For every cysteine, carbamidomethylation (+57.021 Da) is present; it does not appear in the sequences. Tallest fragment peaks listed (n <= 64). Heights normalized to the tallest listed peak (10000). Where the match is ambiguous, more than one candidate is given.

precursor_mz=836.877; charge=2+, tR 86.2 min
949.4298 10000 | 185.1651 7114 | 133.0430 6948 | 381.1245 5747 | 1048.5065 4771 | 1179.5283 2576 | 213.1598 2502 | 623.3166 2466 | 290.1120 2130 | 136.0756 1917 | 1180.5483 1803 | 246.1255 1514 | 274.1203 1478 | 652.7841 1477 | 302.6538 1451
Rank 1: GYCLMVGGPDEAFTR (0.90)
PTMs: only the fixed ones; Formula: C72H109N19O23S2; Monoisotopic mass: 1671.7385 Da; Matched intensity: 69%; Measured neutral mass: 1671.739 Da
Ions assigned: 133.0430 -> immonium C(cam) | 136.0756 -> immonium Y | 246.1255 -> int(CL-CO) | 274.1203 -> int(CL) | 381.1245 -> b_3+ | 623.3166 -> y_5+ | 949.4298 -> y_9+ | 1048.5065 -> y_10+ | 1179.5283 -> y_11+

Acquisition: The material is from Microbacterium sp. LEw-1055. Experimental condition: strain: Viu22. The peptides come from proteins digested with trypsin. MS instrument: Q Exactive HF.